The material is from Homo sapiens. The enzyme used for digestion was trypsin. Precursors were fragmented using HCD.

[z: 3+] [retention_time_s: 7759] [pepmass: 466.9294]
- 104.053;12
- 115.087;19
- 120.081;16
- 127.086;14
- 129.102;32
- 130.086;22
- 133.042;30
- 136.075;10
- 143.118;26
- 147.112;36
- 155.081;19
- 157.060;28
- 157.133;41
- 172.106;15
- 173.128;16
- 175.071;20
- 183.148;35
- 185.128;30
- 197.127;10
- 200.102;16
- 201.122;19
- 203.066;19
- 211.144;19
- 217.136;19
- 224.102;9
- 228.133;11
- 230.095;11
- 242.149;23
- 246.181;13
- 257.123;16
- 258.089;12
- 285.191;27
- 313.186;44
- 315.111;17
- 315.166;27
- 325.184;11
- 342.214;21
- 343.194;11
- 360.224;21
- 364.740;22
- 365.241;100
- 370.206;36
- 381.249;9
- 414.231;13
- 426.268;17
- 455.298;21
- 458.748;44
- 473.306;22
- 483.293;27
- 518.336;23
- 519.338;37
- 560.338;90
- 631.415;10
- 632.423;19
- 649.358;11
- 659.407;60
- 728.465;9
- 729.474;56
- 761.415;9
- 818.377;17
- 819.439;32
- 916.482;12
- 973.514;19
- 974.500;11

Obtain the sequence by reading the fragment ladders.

Precursor m/z = 466.9294, charge = 3+, neutral mass = 1397.766 Da.

y ions, from the C-terminus, starting at water plus a proton (19.018):
y1 147.112: +128.094 = K
y2 246.181: +99.069 = V
y3 360.224: +114.043 = N
y4 473.306: +113.082 = L/I
y5 560.338: +87.032 = S
y6 659.407: +99.069 = V
y7 819.439: +160.032 = C(+57.02)
y8 916.482: +97.043 = P
y9 973.514: +57.032 = G
The gap from the last y ion to the whole peptide (MH+) is 425.26, which corresponds to an open gap

b-ion ladder, read starting at the N-terminus, from a single proton (1.007):
b2 185.128: +184.121 = a gap consistent with A + L/I
b3 242.149: +57.021 = G
b4 313.186: +71.037 = A
b5 426.268: +113.082 = L/I
b6 483.293: +57.025 = G

What the steps support is [184.121]GALGPC[+57.0215]VSLNVK; they leave the rest open. Leu and Ile weigh the same, so both are written L.

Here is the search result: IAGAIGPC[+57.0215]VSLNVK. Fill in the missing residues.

- IA: calculated 184.121, observed 184.121
Its calculated mass is 1397.770 Da, and the precursor gives 1397.766.

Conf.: 99%
Matched peaks:
560.34 y5
659.41 y6
313.19 b4
458.75 y8++
157.13 a2
147.11 y1
129.10 y1-H2O
819.44 y7
133.04 imm. C(cam)
185.13 b2
315.17 internal-SLN
285.19 a4
483.29 b6
242.15 b3
130.09 y1-NH3
473.31 y4
360.22 y3
455.30 y4-H2O
342.21 y3-H2O
973.51 y9
426.27 b5
315.11 internal-GPC[+57.0215]
200.10 internal-AGA
414.23 internal-VSLN
246.18 y2
916.48 y8
343.19 y3-NH3